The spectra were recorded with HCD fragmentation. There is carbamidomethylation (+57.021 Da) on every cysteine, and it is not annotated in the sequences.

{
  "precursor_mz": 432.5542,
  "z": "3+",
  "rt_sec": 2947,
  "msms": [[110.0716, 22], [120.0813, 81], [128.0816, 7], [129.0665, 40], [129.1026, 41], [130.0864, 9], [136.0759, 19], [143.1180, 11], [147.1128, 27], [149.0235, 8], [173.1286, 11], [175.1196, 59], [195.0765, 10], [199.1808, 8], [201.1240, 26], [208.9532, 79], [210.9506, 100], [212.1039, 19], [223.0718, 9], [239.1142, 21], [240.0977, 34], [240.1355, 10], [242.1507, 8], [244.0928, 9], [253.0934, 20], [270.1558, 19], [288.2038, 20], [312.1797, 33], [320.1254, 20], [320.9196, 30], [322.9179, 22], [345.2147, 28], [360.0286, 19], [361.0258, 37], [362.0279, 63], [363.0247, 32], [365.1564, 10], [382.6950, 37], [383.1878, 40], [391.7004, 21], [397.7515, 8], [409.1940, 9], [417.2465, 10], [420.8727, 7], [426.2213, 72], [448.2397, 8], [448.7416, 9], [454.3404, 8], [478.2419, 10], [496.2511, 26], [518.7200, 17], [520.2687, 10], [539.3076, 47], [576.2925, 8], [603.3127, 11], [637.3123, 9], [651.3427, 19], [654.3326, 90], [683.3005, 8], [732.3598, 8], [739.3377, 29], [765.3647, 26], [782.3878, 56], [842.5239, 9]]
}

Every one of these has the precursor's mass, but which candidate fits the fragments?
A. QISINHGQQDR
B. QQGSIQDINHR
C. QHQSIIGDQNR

Option B. b and y ions matched to peaks: 2 for A, 10 for B and 1 for C.

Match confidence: 0.99
Assigned peaks:
- y1 +R, 175.1196
- y2 +H, 312.1797
- y3 +N, 426.2213
- y4 +I, 539.3076
- y4(2+), 270.1558
- y5 +D, 654.3326
- y6 +Q, 782.3878
- y6(2+), 391.7004
- y7(2+) +I, 448.2397
- y9(2+) +GS, 520.2687
- y3-NH3, 409.1940
- y5-NH3, 637.3123
- y6-NH3, 765.3647
- y6-H2O(2+), 382.6950
- y6-NH3(2+), 383.1878
- b2-H2O, 239.1142
- b2-NH3, 240.0977
- b5-H2O, 496.2511
- b7-H2O, 739.3377
- int. SI-CO, 173.1286
- int. SI, 201.1240
- int. IQ, 242.1507
- int. QD, 244.0928
- imm H, 110.0716
- y7(2+) M+1, 448.7416